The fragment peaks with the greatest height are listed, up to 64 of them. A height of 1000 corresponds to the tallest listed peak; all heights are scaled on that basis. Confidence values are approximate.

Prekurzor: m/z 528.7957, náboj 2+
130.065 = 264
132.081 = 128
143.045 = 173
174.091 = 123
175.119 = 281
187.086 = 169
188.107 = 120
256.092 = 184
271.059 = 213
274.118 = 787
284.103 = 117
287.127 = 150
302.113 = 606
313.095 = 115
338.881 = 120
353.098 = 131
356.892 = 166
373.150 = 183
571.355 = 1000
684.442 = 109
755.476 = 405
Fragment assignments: y1 (175.119), a2 (274.118), b2-H2O (284.103), b2 (302.113), b3 (373.150), y5 (571.355), y6 (684.442), y7 (755.476)
Proposed peptides: {"DWAIPSVIR": 0.99}
Mods: none; Theoretical neutral mass: 1055.5764 Da; Precursor error: +0.4 ppm; Bond coverage: 4 of 8; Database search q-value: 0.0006; Precursor neutral mass: 1055.577 Da; Cleavage: one end was not made by the enzyme

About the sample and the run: Taxonomy: Rattus norvegicus. The sample: method: nanoLC-MS/MS, data-dependent acquisition, label-free. Proteolytic enzyme: trypsin.